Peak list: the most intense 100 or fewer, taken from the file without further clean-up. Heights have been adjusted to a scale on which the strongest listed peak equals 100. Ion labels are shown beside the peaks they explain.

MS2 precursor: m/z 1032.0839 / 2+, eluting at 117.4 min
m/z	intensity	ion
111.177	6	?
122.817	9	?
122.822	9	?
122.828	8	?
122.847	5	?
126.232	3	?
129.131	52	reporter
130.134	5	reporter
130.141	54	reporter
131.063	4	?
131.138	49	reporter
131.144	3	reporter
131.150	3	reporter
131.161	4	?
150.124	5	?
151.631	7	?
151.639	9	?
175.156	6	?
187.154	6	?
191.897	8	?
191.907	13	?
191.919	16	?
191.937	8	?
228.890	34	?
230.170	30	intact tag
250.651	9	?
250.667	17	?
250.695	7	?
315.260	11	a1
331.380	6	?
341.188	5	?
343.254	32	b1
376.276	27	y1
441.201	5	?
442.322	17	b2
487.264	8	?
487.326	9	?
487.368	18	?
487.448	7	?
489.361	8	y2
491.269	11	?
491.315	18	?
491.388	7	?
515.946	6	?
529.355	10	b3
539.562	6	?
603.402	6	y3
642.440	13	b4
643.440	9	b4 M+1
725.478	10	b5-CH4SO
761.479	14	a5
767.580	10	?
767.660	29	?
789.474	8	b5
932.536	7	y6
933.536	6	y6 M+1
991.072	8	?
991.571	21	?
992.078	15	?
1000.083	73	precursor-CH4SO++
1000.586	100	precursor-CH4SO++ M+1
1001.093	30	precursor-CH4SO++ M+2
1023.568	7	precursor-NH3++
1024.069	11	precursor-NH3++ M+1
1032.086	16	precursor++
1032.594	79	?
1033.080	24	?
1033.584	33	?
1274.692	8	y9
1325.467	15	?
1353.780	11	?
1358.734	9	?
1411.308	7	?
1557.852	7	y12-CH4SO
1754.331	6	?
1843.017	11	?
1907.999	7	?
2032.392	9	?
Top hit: [TMT6plex]-IVSLM[Oxidation]INDTNNNLK[TMT6plex] (firm)
Mods: a TMT 6/10/11-plex tag on the N-terminus, oxidation on M5 and a TMT 6/10/11-plex tag on K14 | Precursor mass error: +1.7 ppm | Matched intensity: 51% | Bonds covered: 9 of 13 | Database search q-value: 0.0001

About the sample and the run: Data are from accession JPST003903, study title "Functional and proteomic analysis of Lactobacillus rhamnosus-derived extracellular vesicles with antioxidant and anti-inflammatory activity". Species of origin: Lacticaseibacillus rhamnosus. Experimental condition: strain: BS-Pro-8 (KCTC 15876BP); material: bacterial vesicles (extracellular vesicles and cell-derived vesicles, pooled); method: TMT 6-plex, nano-LC C18, Orbitrap Exploris 480; tmt channels: extracellular vesicles and cell-derived vesicles. The proteins underwent trypsin digestion. Fragmented using HCD.